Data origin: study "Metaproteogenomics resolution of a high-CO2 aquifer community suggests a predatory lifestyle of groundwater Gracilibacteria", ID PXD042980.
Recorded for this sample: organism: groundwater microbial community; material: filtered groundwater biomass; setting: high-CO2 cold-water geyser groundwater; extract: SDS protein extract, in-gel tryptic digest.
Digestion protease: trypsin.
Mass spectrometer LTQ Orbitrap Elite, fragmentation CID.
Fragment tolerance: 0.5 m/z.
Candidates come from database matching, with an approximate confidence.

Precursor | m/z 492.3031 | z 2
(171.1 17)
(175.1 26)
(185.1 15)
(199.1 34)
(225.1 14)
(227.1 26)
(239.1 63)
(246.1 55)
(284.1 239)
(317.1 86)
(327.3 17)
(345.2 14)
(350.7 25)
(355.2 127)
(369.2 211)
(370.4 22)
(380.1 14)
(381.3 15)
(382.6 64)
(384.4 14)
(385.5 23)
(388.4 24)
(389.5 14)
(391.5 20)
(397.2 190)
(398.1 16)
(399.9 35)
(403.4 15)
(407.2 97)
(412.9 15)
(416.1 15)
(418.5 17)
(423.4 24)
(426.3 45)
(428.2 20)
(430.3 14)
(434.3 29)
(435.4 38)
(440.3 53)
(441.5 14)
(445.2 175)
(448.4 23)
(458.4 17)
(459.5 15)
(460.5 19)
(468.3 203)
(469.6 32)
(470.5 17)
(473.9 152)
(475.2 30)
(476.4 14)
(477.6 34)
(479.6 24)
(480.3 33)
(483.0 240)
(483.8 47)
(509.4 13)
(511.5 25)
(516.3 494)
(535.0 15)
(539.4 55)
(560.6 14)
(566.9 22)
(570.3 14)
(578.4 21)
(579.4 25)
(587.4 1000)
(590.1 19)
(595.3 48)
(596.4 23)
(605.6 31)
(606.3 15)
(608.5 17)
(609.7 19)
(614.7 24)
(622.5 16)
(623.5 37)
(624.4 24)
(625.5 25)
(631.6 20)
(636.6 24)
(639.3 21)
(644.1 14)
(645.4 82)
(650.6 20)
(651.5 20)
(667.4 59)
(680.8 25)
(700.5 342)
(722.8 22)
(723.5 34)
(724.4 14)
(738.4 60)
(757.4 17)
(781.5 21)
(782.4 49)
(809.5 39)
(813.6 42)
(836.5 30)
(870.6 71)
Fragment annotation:
y1 +R: 175.1
y2 +A: 246.1
y3 +A: 317.1
y4 +Q: 445.2
y5 +A: 516.3
y6 +A: 587.4
y7 +I: 700.5
y8^2+ +L: 407.2
y9 +G: 870.6
b3 +IGL: 284.1
b4 +I: 397.2
b5 +A: 468.3
b6 +A: 539.4
b7 +Q: 667.4
b8 +A: 738.4
b9 +A: 809.5
a4: 369.2
a5: 440.3
a9: 781.5
prec-18^2+: 483.0
b4 isotope: 398.1
Top hit: IGLIAAQAAR, probability 0.99
Molecular formula: C43H78N14O12
Monoisotopic mass: 982.5924 Da
Precursor mass error: -0.7 ppm
Explained intensity: 63%
Backbone bonds with an ion: 9 of 9
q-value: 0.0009
Measured neutral mass: 982.592 Da
Residues whose order the peaks leave open: none